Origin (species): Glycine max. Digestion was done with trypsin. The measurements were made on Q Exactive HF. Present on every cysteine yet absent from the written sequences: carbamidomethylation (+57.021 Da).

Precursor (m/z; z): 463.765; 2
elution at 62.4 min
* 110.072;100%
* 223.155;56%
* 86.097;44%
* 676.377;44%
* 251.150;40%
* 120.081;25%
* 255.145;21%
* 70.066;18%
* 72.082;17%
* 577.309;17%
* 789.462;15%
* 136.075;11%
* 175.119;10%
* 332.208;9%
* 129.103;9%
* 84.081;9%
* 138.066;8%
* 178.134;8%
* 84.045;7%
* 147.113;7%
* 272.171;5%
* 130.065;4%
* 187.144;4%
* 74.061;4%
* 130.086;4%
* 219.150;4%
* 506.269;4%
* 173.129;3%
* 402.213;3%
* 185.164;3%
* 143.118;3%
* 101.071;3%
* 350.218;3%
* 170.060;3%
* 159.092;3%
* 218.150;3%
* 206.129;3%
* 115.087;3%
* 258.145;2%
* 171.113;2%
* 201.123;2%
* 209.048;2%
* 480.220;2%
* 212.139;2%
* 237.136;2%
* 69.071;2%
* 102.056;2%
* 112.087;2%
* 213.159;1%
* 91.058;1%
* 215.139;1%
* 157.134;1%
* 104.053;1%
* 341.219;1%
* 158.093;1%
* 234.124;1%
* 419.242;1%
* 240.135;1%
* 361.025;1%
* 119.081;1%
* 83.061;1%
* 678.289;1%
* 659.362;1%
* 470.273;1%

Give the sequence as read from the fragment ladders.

The precursor is at m/z 463.765, its charge is 2+, and its neutral mass is 925.515 Da.

y series read C-terminus first; origin at water plus a proton (19.018):
y1 175.119: +156.101 = R
y2 272.171: +97.052 = P
y3 419.242: +147.071 = F
y4 506.269: +87.027 = S
y5 577.309: +71.040 = A
y6 676.377: +99.068 = V
y7 789.462: +113.085 = L/I
Last y ion to MH+: 137.06 = H

b ladder as read from the N-terminus, with a proton (1.007) as the base:
b2 251.150: +250.143 = a gap that may be H + L/I (this step gives no order)
b3 350.218: +99.068 = V

HLVASFPR, calculated mass 925.513 Da, is the peptide that was matched. Note that the steps do not separate L from I.

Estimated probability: 0.99
Fragment assignments: immonium P 70.066 | immonium V 72.082 | immonium L/I 86.097 | immonium H 110.072 | immonium R-NH3 112.087 | immonium F 120.081 | VA-CO internal 143.118 | y1-NH3 158.093 | VA internal 171.113 | y1 175.119 | LV-CO internal 185.164 | LV internal 213.159 | a2 223.155 | VAS-H2O internal 240.135 | b2 251.150 | y2-NH3 255.145 | VAS internal 258.145 | y2 272.171 | b3-H2O 332.208 | b3 350.218 | y3-NH3 402.213 | y3 419.242 | y4 506.269 | y5 577.309 | y6 676.377 | y7 789.462